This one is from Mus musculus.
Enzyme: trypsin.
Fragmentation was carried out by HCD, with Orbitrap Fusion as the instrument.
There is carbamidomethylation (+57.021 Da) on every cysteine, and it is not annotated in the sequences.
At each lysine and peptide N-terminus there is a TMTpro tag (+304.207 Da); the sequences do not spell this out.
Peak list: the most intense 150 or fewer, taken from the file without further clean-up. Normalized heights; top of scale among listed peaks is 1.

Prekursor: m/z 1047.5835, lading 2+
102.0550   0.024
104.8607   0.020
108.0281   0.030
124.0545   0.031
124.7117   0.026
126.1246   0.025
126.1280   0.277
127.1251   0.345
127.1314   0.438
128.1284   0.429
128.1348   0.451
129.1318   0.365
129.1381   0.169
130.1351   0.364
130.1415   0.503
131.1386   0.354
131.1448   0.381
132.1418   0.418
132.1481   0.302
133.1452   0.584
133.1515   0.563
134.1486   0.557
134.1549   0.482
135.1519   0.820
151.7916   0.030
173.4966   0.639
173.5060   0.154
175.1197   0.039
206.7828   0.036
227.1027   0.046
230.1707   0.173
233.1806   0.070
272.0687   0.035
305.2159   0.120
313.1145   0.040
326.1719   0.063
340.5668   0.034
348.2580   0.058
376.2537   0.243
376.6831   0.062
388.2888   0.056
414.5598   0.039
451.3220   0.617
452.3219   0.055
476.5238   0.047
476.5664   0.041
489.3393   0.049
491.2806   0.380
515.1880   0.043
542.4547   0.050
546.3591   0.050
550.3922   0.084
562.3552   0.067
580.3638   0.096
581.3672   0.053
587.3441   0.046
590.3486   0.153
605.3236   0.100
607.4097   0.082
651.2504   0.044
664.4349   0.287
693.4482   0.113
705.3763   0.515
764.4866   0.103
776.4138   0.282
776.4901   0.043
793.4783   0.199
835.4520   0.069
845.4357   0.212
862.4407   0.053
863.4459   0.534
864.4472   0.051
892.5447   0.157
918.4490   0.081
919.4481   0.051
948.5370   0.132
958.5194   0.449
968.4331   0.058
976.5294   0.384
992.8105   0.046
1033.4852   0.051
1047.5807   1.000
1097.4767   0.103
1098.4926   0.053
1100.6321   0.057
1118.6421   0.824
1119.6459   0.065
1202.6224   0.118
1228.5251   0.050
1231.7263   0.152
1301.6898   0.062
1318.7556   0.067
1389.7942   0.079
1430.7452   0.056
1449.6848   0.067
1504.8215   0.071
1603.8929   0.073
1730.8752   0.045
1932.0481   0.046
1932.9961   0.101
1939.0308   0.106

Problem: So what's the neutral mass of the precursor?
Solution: 2093.152 Da, calculated as (m/z − 1.00728) × 2.

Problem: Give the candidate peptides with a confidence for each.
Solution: ADVDASLPEVEGGVK - 99%

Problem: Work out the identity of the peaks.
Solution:
| m/z | ion |
|---|---|
| 451.3220 | y1 |
| 550.3922 | y2 |
| 607.4097 | y3 |
| 664.4349 | y4 |
| 793.4783 | y5 |
| 892.5447 | y6 |
| 1118.6421 | y8 |
| 1231.7263 | y9 |
| 1318.7556 | y10 |
| 1389.7942 | y11 |
| 1504.8215 | y12 |
| 1603.8929 | y13 |
| 376.2537 | b1 |
| 491.2806 | b2 |
| 590.3486 | b3 |
| 705.3763 | b4 |
| 776.4138 | b5 |
| 863.4459 | b6 |
| 976.5294 | b7 |
| 1202.6224 | b9 |
| 1301.6898 | b10 |
| 1430.7452 | b11 |
| 1100.6321 | y8-H2O |
| 845.4357 | b6-H2O |
| 958.5194 | b7-H2O |
| 348.2580 | a1 |
| 562.3552 | a3 |
| 835.4520 | a6 |
| 948.5370 | a7 |
| 1047.5807 | precursor(2+) |
| 227.1027 | int(PE) |
| 326.1719 | int(PEV) |
| 102.0550 | immonium E |
| 305.2159 | cleaved tag |
| 126.1246 | reporter ion |
| 126.1280 | reporter ion |
| 127.1251 | reporter ion |
| 127.1314 | reporter ion |
| 128.1284 | reporter ion |
| 128.1348 | reporter ion |
| 129.1318 | reporter ion |
| 129.1381 | reporter ion |
| 130.1351 | reporter ion |
| 130.1415 | reporter ion |
| 131.1386 | reporter ion |
| 131.1448 | reporter ion |
| 132.1418 | reporter ion |
| 132.1481 | reporter ion |
| 133.1452 | reporter ion |
| 133.1515 | reporter ion |
| 134.1486 | reporter ion |
| 134.1549 | reporter ion |
| 135.1519 | reporter ion |
| 452.3219 | y1+i |
| 864.4472 | b6+i |
| 1119.6459 | y8+i |

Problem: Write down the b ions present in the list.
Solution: b1, b2, b3, b4, b5, b6, b7, b9, b10 and b11.